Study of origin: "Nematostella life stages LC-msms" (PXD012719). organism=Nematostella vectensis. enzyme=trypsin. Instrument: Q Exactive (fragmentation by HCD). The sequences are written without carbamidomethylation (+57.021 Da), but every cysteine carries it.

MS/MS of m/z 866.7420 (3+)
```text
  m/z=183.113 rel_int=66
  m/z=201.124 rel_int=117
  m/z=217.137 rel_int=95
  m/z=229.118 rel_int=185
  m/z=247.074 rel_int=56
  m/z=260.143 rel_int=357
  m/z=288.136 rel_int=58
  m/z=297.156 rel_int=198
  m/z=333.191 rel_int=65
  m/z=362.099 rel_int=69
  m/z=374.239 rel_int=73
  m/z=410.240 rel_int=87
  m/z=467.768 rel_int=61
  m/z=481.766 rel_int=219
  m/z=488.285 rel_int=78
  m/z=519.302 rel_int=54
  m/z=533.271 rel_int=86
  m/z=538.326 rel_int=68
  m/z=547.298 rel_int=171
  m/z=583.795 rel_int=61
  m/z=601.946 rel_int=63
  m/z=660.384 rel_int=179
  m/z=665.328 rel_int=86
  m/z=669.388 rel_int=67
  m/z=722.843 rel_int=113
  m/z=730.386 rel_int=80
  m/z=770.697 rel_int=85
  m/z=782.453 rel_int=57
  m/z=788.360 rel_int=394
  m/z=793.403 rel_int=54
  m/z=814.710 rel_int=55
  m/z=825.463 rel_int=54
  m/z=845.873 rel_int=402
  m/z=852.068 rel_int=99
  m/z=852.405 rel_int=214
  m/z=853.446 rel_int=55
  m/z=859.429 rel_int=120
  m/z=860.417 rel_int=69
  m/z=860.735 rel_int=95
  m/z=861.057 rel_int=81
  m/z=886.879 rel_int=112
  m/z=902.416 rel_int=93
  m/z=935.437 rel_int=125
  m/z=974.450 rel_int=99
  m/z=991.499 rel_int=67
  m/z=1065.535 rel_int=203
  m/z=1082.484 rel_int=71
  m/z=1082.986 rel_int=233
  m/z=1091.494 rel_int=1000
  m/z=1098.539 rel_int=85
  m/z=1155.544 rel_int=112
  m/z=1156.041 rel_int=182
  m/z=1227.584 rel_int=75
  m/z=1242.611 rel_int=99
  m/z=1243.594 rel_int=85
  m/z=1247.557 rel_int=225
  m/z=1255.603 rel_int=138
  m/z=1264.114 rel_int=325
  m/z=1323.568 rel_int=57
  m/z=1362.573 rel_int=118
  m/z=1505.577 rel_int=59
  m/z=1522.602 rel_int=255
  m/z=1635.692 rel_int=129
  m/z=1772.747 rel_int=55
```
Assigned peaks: y3 374.239; y4 488.285; y6 730.386; y7 859.429; y8 974.450; y11 1247.557; y12 1362.573; y13 1522.602; y14 1635.692; y15 1772.747; y15++ 886.879; y19++ 1091.494; y13-NH3 1505.577; y19-H2O++ 1082.484; y19-NH3++ 1082.986; parent-H2O+++ 860.735; parent-NH3+++ 861.057; internal PAQ 297.156; internal PAQI 410.240; internal PAQIH 547.298; internal PAQIHI 660.384
Plausible peptides:
1. LM[Oxidation]K[Formyl]PAQIHICDGSEDENQNNIK, probability 65%
2. [Formyl]-LM[Oxidation]KPAQIHICDGSEDENQNNIK, probability 20%
The doubt is over which residue is modified.
Protein match: phosphoenolpyruvate carboxykinase (GTP) (NEMVEDRAFT_v1g166171, A7S417)
Organism: Nematostella vectensis
Measured neutral mass: 2597.204 Da